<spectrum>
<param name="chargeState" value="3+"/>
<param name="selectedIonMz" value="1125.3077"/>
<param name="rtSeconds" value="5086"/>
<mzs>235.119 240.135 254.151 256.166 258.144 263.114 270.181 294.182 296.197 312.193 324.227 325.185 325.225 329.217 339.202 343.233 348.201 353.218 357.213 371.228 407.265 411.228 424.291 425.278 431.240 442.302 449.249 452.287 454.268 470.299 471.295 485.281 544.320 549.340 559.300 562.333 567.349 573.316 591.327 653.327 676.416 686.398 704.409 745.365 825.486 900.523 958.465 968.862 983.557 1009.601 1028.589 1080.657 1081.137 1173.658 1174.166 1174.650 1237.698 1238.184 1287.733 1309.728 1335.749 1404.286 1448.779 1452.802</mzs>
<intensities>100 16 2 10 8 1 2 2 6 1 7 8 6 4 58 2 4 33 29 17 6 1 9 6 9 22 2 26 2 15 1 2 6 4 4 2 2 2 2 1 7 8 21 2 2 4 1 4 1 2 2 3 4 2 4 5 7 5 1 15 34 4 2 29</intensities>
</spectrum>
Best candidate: VGVTIPHPVQGEAAAGVVLLRPASAGTGVIAGGPVR
Match confidence: very likely
Competing matches: n/a
Mods: none
Formula: C150H253N45O43
Intensity explained: 81%
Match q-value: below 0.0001
Observed mass: 3372.901 Da
Residues the ladder does not order: V1-V3, P8-V9, G11-A14, A15-R21, P22-A25, G26-T27, G28-A31, G32-R36
Peak labels: 235.119 int PH | 240.135 int GVT-18 | 254.151 int GPV | 256.166 b3 | 258.144 int GVT | 270.181 int GVI | 294.182 int TIP-18 | 312.193 int TIP | 325.185 int PVQ | 329.217 a4 | 339.202 b4-18 | 348.201 int IPH | 357.213 b4 | 371.228 int GVTI | 411.228 y4-17 | 431.240 int PHPV | 442.302 a5 | 449.249 int TIPH | 452.287 b5-18 | 470.299 b5 | 485.281 y5 | 549.340 b6-18 | 559.300 int PHPVQ | 567.349 b6 | 676.416 a7 | 686.398 b7-18 | 704.409 b7 | 825.486 y9 | 900.523 b9 | 983.557 y11 | 1009.601 y22^2 | 1028.589 b10 | 1173.658 y26^2 | 1174.166 y26^2+i | 1237.698 y27^2 | 1309.728 y15 | 1335.749 y29^2 | 1404.286 y30^2 | 1448.779 y16-17 | 1452.802 y31^2

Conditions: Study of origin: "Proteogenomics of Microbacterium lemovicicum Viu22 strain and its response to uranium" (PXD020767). The biological source of the sample is Microbacterium sp. LEw-1055. The sample: strain: Viu22. The protein sample was treated with trypsin for digestion. Source instrument: Q Exactive HF.